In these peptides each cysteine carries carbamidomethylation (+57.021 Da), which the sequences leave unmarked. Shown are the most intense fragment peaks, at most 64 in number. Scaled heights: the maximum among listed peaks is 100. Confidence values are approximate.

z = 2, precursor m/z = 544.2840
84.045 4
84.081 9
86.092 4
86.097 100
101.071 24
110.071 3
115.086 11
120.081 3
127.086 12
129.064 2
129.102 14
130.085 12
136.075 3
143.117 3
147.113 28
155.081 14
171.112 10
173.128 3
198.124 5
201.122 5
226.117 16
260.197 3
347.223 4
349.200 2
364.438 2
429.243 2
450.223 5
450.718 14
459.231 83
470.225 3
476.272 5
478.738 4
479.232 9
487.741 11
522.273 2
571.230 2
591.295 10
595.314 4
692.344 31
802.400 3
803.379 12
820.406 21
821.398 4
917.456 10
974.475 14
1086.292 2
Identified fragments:
y1 +K	147.113
y2 +I	260.197
y3 +S	347.223
y4 +E	476.272
y5 +D	591.295
y6 +T	692.344
y7 +Q	820.406
y8 +P	917.456
y8++	459.231
y9 +G	974.475
y9++	487.741
b2 +LG	171.112
y1-H2O	129.102
y1-NH3	130.085
y7-H2O	802.400
y7-NH3	803.379
y8-H2O++	450.223
y8-NH3++	450.718
y9-H2O++	478.738
y9-NH3++	479.232
a2	143.117
int GP-CO	127.086
int GP	155.081
int SI-CO	173.128
int PQ-CO	198.124
int SI	201.122
int PQ	226.117
int PQTDE	571.230
immonium E-H2O	84.045
immonium K-NH3	84.081
immonium L/I	86.097
immonium Q	101.071
Matches:
1. LGPQTDESIK	99%
Mods: none | Molecular formula: C46H78N12O18 | Calculated mass: 1086.5557 Da | Precursor error: -2.1 ppm | Share of listed intensity explained: 91% | Order taken from the database: none

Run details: The material is from Homo sapiens. The sample: material: cord blood-derived erythroid cells; method: label-free, Q Exactive. The method of fragmentation was HCD.